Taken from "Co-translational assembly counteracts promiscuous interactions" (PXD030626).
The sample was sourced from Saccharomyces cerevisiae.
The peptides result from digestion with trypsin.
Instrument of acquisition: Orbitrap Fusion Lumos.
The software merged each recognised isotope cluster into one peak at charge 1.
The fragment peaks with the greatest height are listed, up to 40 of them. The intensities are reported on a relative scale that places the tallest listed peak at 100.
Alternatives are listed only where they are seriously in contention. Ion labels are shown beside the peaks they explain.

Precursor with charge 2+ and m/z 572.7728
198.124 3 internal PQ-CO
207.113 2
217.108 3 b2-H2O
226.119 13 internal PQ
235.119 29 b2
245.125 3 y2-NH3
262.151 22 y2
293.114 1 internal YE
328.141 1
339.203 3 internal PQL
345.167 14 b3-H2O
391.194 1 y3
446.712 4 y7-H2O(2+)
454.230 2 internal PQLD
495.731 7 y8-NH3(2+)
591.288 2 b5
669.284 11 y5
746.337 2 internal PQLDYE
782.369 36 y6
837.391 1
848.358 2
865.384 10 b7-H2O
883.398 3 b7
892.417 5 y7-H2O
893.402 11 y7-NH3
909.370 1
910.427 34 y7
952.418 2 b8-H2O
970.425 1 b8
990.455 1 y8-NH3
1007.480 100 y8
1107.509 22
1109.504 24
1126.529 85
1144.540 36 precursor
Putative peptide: HPQLDYESR
Match confidence: 99%
Next best: n/a
Theoretical neutral mass: 1143.5309 Da
Mass error: +0.1 ppm
Share of listed intensity explained: 72%
Cleavages seen: 8 of 8
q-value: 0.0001
Source protein: Casein kinase I homolog HRR25 (HRR25, P29295)
Position in protein: 46-54
Organism: Saccharomyces cerevisiae
Measured neutral mass: 1143.531 Da